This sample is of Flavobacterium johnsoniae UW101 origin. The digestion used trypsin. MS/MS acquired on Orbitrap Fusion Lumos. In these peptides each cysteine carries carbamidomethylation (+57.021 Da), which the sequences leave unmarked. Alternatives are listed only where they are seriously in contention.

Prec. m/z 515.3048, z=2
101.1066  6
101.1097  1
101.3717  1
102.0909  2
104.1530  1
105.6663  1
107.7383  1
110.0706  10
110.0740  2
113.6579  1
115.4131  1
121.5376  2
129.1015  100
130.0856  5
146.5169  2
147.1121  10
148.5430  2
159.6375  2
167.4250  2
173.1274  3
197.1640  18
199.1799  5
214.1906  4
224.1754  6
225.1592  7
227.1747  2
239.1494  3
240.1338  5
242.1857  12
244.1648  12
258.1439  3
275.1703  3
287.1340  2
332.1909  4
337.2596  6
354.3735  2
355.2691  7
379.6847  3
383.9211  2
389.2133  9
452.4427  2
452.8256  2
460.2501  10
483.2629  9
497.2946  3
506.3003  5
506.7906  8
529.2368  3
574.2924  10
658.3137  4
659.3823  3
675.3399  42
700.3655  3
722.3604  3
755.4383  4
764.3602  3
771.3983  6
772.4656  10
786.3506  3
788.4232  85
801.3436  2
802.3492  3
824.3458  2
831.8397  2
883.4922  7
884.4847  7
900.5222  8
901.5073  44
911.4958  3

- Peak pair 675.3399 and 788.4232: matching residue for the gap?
  The separation is 113.0833, consistent with leucine or isoleucine (L/I) at residue mass 113.0841.

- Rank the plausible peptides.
  KLITNAGGQK [confident]

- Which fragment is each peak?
  101.1066,a1
129.1015,y1-H2O
130.0856,y1-NH3
147.1121,y1
199.1799,internal LI-CO
214.1906,a2
224.1754,b2-H2O
225.1592,b2-NH3
227.1747,internal LI
242.1857,b2
258.1439,y2-NH3
275.1703,y2
287.1340,internal TNA
332.1909,y3
337.2596,b3-H2O
355.2691,b3
389.2133,y4
460.2501,y5
506.3003,p-H2O^2
506.7906,p-NH3^2
574.2924,y6
658.3137,y7-NH3
675.3399,y7
755.4383,b8
771.3983,y8-NH3
788.4232,y8
883.4922,b9
884.4847,y9-NH3
901.5073,y9

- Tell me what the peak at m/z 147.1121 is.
  The annotation at m/z 147.1121 is y1, which stands for the last residue (K), charge 1+.